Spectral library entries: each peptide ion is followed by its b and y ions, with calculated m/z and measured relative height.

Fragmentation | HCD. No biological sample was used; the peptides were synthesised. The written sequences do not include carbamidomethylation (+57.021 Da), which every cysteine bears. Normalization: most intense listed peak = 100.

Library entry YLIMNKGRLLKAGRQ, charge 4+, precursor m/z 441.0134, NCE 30
147.076: 19.0 [y1], 216.122: 1.0 [y4^2], 277.155: 15.0 [b2], 280.169: 2.0 [y5^2], 303.178: 1.0 [y2]
360.199: 5.0 [y3], 376.244: 2.0 [y10^3], 390.239: 1.0 [b3], 414.258: 13.0 [y11^3], 431.236: 14.0 [y4]
457.938: 46.0 [y12^3], 495.633: 100.0 [y13^3], 499.815: 22.0 [y9^2], 533.328: 46.0 [y14^3], 545.315: 1.0 [b9^2]
559.331: 7.0 [y5], 563.862: 18.0 [y10^2], 620.883: 63.0 [y11^2], 672.415: 1.0 [y6], 686.404: 61.0 [y12^2]
742.946: 4.0 [y13^2]

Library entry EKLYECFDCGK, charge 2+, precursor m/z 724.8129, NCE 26
147.113: 6.7 [y1], 204.134: 14.6 [y2], 258.145: 28.1 [b2], 364.165: 56.2 [y3], 371.229: 70.8 [b3]
479.192: 18.0 [y4], 534.292: 18.0 [b4], 596.244: 5.6 [y9^2], 626.260: 20.2 [y5], 660.292: 33.7 [y10^2]
663.335: 10.1 [b5], 786.291: 58.4 [y6], 823.365: 3.4 [b6], 915.333: 66.3 [y7], 970.434: 2.2 [b7]
1078.397: 100.0 [y8], 1085.461: 16.9 [b8], 1191.481: 92.1 [y9], 1245.491: 2.2 [b9], 1302.513: 2.2 [b10]

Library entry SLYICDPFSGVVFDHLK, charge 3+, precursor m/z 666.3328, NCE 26
147.113: 5.0 [y1], 201.123: 58.0 [b2], 260.197: 5.0 [y2], 364.187: 52.0 [b3], 379.713: 9.0 [y6^2]
397.256: 10.0 [y3], 429.248: 2.0 [y7^2], 457.758: 4.0 [y8^2], 477.271: 7.0 [b4], 501.274: 7.0 [y9^2]
512.283: 10.0 [y4], 574.809: 2.0 [y10^2], 623.335: 66.0 [y11^2], 637.301: 1.0 [b5], 659.351: 31.0 [y5]
680.848: 22.0 [y12^2], 758.420: 38.0 [y6], 760.864: 100.0 [y13^2], 817.406: 52.0 [y14^2], 857.488: 6.0 [y7]
898.937: 63.0 [y15^2], 914.509: 27.0 [y8], 1001.541: 24.0 [y9], 1140.503: 3.0 [b10], 1148.610: 5.0 [y10]
1245.663: 35.0 [y11], 1360.690: 11.0 [y12], 1520.720: 5.0 [y13]

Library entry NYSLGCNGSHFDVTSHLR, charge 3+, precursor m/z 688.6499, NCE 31
175.119: 8.0 [y1], 278.114: 32.0 [b2], 288.203: 4.0 [y2], 365.146: 11.0 [b3], 425.262: 4.0 [y3]
512.294: 8.0 [y4], 556.286: 8.0 [y9^2], 599.802: 2.0 [y10^2], 613.342: 15.0 [y5], 628.313: 8.0 [y11^2]
685.334: 11.0 [y12^2], 712.410: 15.0 [y6], 765.349: 16.0 [y13^2], 793.860: 92.0 [y14^2], 827.437: 17.0 [y7]
850.402: 42.0 [y15^2], 893.918: 100.0 [y16^2], 974.505: 20.0 [y8], 1111.564: 11.0 [y9], 1198.596: 4.0 [y10]
1255.618: 5.0 [y11], 1369.661: 3.0 [y12]

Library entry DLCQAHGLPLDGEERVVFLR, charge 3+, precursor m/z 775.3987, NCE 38
175.119: 84.0 [y1], 229.118: 32.0 [b2], 288.203: 8.0 [y2], 389.149: 31.0 [b3], 395.258: 14.0 [y6^2]
435.271: 10.0 [y3], 459.780: 27.0 [y7^2], 517.208: 4.0 [b4], 534.340: 16.0 [y4], 552.812: 100.0 [y9^2]
588.245: 14.0 [b5], 610.325: 3.0 [y10^2], 633.408: 14.0 [y5], 639.301: 4.0 [b12^2], 715.394: 45.0 [y12^2]
725.304: 7.0 [b6], 771.936: 11.0 [y13^2], 782.325: 15.0 [b7], 789.509: 6.0 [y6], 800.446: 47.0 [y14^2]
868.976: 13.0 [y15^2], 895.409: 12.0 [b8], 904.494: 11.0 [y16^2], 968.524: 3.0 [y17^2], 1104.616: 13.0 [y9]

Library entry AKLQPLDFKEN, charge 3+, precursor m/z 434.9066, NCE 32
133.061: 8.0 [y1], 200.139: 27.0 [b2], 221.145: 10.0 [b4^2], 262.103: 7.0 [y2], 269.137: 4.0 [y4^2]
269.671: 13.0 [b5^2], 313.223: 12.0 [b3], 390.198: 62.0 [y3], 431.719: 13.0 [y7^2], 441.282: 100.0 [b4]
521.308: 13.0 [b9^2], 537.267: 46.0 [y4], 538.335: 46.0 [b5], 651.419: 2.0 [b6], 652.294: 88.0 [y5]
765.378: 9.0 [y6], 862.430: 6.0 [y7]

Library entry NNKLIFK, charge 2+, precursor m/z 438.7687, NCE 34
147.113: 75.0 [y1], 229.093: 13.0 [b2], 294.181: 100.0 [y2], 324.726: 2.0 [y5^2], 357.188: 14.0 [b3]
381.747: 19.0 [y6^2], 407.265: 32.0 [y3], 470.272: 37.0 [b4], 520.349: 46.0 [y4], 583.356: 17.0 [b5]
648.444: 33.0 [y5], 730.425: 5.0 [b6], 762.487: 20.0 [y6]

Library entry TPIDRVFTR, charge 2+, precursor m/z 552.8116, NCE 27
175.119: 48.0 [y1], 199.108: 9.0 [b2], 276.167: 5.0 [y2], 339.706: 100.0 [y5^2], 397.219: 2.0 [y6^2]
423.235: 7.0 [y3], 427.219: 14.0 [b4], 502.288: 22.0 [y8^2], 583.320: 6.0 [b5], 678.405: 13.0 [y5]
682.388: 5.0 [b6], 829.457: 6.0 [b7], 930.504: 22.0 [b8]

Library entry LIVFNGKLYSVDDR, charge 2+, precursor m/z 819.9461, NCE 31
175.119: 49.0 [y1], 227.175: 100.0 [b2], 290.146: 66.0 [y2], 326.244: 34.0 [b3], 405.173: 10.0 [y3]
473.312: 5.0 [b4], 504.241: 4.0 [y4], 526.772: 3.0 [y9^2], 583.794: 15.0 [y10^2], 591.273: 24.0 [y5]
657.328: 35.0 [y11^2], 706.862: 69.0 [y12^2], 754.337: 43.0 [y6], 763.404: 15.0 [y13^2], 772.472: 4.0 [b7]
867.421: 51.0 [y7], 885.556: 10.0 [b8], 995.516: 17.0 [y8], 1048.619: 3.0 [b9], 1052.537: 40.0 [y9]
1166.580: 42.0 [y10], 1313.648: 44.0 [y11], 1349.746: 5.0 [b12], 1412.717: 27.0 [y12]

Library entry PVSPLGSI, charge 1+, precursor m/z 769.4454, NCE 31
132.102: 3.0 [y1], 197.128: 10.0 [b2], 276.155: 4.0 [y3], 284.160: 23.0 [b3], 381.213: 7.0 [b4]
389.239: 7.0 [y4], 486.292: 100.0 [y5], 494.297: 14.0 [b5], 551.319: 11.0 [b6], 573.324: 50.0 [y6]
638.351: 11.0 [b7]

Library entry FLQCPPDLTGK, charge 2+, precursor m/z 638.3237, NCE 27
147.113: 1.0 [y1], 204.134: 5.0 [y2], 261.160: 21.0 [b2], 305.182: 5.0 [y3], 364.203: 15.0 [y7^2]
389.218: 24.0 [b3], 418.266: 5.0 [y4], 444.218: 3.0 [y8^2], 508.247: 22.0 [y9^2], 533.293: 1.0 [y5]
549.249: 12.0 [b4], 564.790: 4.0 [y10^2], 630.346: 9.0 [y6], 727.398: 100.0 [y7], 887.429: 48.0 [y8]
1015.488: 14.0 [y9], 1128.572: 1.0 [y10]

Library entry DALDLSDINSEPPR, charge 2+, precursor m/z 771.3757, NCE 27
175.119: 5.0 [y1], 187.071: 27.0 [b2], 272.172: 5.0 [y2], 300.155: 22.0 [b3], 369.224: 100.0 [y3]
415.182: 46.0 [b4], 498.267: 7.0 [y4], 528.266: 17.0 [b5], 564.288: 2.0 [y10^2], 585.299: 13.0 [y5]
615.298: 8.0 [b6], 678.344: 4.0 [y12^2], 699.342: 34.0 [y6], 730.325: 11.0 [b7], 812.426: 20.0 [y7]
843.409: 6.0 [b8], 927.453: 33.0 [y8], 957.452: 2.0 [b9], 1014.485: 87.0 [y9], 1044.484: 2.0 [b10]
1127.569: 29.0 [y10], 1173.527: 2.0 [b11], 1242.596: 41.0 [y11], 1355.680: 2.0 [y12]

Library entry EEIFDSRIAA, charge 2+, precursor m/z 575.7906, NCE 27
161.092: 9.0 [y2], 259.092: 49.0 [b2], 274.176: 1.0 [y3], 372.177: 10.0 [b3], 390.206: 8.0 [y7^2]
430.277: 4.0 [y4], 439.206: 2.0 [b7^2], 446.748: 6.0 [y8^2], 495.748: 1.0 [b8^2], 517.309: 34.0 [y5]
632.336: 63.0 [y6], 779.405: 100.0 [y7], 877.405: 3.0 [b7], 892.489: 42.0 [y8], 990.489: 3.0 [b8]
1021.531: 1.0 [y9]